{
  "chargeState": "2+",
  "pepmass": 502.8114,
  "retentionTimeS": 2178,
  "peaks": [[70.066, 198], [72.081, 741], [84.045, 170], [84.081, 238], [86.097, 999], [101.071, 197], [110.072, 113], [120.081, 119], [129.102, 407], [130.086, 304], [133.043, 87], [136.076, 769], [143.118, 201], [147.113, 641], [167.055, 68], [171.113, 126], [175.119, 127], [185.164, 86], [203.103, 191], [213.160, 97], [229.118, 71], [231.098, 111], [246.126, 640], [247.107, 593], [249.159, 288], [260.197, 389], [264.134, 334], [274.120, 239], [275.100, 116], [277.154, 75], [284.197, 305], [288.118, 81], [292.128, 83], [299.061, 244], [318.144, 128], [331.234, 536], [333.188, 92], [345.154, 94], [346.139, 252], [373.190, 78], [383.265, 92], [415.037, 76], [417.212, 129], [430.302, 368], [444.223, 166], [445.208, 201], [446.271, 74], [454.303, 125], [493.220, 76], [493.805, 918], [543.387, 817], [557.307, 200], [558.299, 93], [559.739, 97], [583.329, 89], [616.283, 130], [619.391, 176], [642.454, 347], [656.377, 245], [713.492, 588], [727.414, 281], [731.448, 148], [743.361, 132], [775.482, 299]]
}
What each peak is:
147.11: y1 +K
260.20: y2 +L
331.23: y3 +A
430.30: y4 +V
543.39: y5 +L
642.45: y6 +V
713.49: y7 +A
292.13: b2 +QY
129.10: y1-H2O
130.09: y1-NH3
274.12: b2-H2O
275.10: b2-NH3
345.15: b3-H2O
346.14: b3-NH3
444.22: b4-H2O
445.21: b4-NH3
557.31: b5-H2O
656.38: b6-H2O
727.41: b7-H2O
101.07: a1
264.13: a2
493.81: parent-H2O^2
143.12: int(AV-CO)
171.11: int(AV)
185.16: int(VL-CO)
213.16: int(VL)
284.20: int(AVL)
383.27: int(AVLV)
72.08: immonium V
84.05: immonium Q-NH3
84.08: immonium K-NH3
86.10: immonium L/I
136.08: immonium Y
Rank 1: QYAVLVALK
Match probability: 0.99
Elemental formula: C48H81N11O12
Intensity explained: 70%
Cleavages seen: 7 of 8
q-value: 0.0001
Order not fixed by the main ion series: Q1-Y2
Probable co-eluting peptide: YLLDEMC[Carbamidomethyl]HLSAR, 3+, precursor 503.24. Ions: y1 175.12, b2 277.15, y3 333.19, y4 446.27, y5 583.33, y6 743.36

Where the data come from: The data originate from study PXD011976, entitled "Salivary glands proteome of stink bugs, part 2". The sample was sourced from Nezara viridula. Conditions of this sample: material: salivary glands; sex and stage: mature female; extract: soluble protein extract, trypsin digest. Enzymatic digestion was performed using trypsin. MS used: Q Exactive Plus.